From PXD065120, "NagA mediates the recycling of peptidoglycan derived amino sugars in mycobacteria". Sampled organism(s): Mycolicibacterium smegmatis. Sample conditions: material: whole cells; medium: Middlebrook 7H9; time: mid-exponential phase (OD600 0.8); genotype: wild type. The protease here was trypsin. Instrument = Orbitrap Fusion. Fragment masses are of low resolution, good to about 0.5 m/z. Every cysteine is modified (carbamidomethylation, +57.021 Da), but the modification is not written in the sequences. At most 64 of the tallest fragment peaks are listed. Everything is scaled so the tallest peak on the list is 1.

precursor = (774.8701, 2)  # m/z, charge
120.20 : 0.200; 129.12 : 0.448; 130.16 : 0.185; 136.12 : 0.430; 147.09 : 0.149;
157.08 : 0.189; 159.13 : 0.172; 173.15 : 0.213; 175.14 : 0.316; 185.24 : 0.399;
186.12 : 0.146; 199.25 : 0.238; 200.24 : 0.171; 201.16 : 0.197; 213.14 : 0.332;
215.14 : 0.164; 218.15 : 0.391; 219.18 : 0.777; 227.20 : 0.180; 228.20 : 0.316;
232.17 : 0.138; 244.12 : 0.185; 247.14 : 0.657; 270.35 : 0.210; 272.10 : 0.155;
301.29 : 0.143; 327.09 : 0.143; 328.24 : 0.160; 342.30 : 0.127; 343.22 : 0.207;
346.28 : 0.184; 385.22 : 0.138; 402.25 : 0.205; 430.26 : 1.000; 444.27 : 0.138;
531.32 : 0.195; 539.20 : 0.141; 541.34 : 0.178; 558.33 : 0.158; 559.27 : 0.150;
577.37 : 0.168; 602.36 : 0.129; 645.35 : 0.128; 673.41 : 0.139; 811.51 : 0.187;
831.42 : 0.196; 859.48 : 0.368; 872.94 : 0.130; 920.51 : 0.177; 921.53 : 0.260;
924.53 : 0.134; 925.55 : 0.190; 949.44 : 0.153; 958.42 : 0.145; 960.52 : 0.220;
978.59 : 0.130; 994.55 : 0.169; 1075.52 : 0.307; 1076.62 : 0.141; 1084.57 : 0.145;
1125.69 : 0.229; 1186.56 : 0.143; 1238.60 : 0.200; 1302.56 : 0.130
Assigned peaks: 147.09 [y1] | 218.15 [y2] | 430.26 [y4] | 559.27 [y5] | 859.48 [y8] | 960.52 [y9] | 1075.52 [y10] | 602.36 [y11^2+] | 1302.56 [y12] | 247.14 [b2] | 346.28 [b3] | 129.12 [y1-H2O] | 201.16 [y2-NH3] | 541.34 [y5-H2O] | 1186.56 [y11-NH3] | 328.24 [b3-H2O] | 673.41 [b6-NH3] | 219.18 [a2] | 159.13 [imm W] | 1076.62 [y10 isotope]
Suggested sequence: FVVQDTGGWEPDAK (prob. 99%)
Mods: none
Share of listed intensity explained: 42%
Cleavages seen: 9 of 13
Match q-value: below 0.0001
From protein: GTPase Der (engA, I7FF59)
Location: 85-98
Taxon: Mycolicibacterium smegmatis
Neutral mass: 1547.726 Da